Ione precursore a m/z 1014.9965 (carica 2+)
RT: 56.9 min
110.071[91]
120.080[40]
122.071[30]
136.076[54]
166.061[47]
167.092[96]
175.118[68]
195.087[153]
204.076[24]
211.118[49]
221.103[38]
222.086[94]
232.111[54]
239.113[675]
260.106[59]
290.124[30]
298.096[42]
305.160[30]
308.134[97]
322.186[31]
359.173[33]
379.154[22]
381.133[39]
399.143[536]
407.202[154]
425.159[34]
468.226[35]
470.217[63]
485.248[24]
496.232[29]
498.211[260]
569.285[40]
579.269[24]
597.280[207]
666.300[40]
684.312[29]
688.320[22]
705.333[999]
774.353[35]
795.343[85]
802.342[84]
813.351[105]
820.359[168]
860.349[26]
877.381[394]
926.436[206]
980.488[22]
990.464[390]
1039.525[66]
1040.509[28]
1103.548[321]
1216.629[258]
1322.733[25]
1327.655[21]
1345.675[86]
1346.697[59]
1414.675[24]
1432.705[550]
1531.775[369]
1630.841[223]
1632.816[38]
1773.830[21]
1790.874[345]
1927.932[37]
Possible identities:
- THC[Carbamidomethyl]VVSELIIGN[Deamidated]GYYFR, 99%
Chemical formula: C92H137N23O27S
Cleavages seen: 15 of 16
Protein match: Myosin-binding protein C, cardiac-type (Mybpc3, O70468)
Protein positions: 1118-1134
Neutral mass: 2027.978 Da
Peak annotations: [(110.071, "imm(H)"), (120.080, "imm(F)"), (136.076, "imm(Y)"), (175.118, "y1"), (211.118, "a2"), (221.103, "b2-H2O"), (232.111, "internal C[Carbamidomethyl]V-CO"), (239.113, "b2"), (260.106, "internal C[Carbamidomethyl]V"), (298.096, "internal HC[Carbamidomethyl]"), (305.160, "y2-NH3"), (322.186, "y2"), (359.173, "internal C[Carbamidomethyl]VV"), (381.133, "b3-H2O"), (399.143, "b3"), (468.226, "y3-NH3"), (470.217, "a4"), (485.248, "y3"), (496.232, "internal HC[Carbamidomethyl]VV"), (498.211, "b4"), (569.285, "a5"), (579.269, "b5-H2O"), (597.280, "b5"), (666.300, "b6-H2O"), (684.312, "b6"), (705.333, "y5"), (795.343, "b7-H2O"), (813.351, "b7"), (820.359, "y6"), (860.349, "y7-NH3"), (877.381, "y7"), (926.436, "b8"), (990.464, "y8"), (1039.525, "b9"), (1103.548, "y9"), (1216.629, "y10"), (1327.655, "y11-H2O"), (1345.675, "y11"), (1432.705, "y12"), (1531.775, "y13"), (1630.841, "y14"), (1773.830, "y15-NH3"), (1790.874, "y15"), (1927.932, "y16")]

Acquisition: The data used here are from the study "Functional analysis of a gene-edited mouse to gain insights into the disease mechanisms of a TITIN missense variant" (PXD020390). Species sampled: Mus musculus. Experimental condition: material: heart. Protease for the digest: trypsin. Recorded on Q Exactive.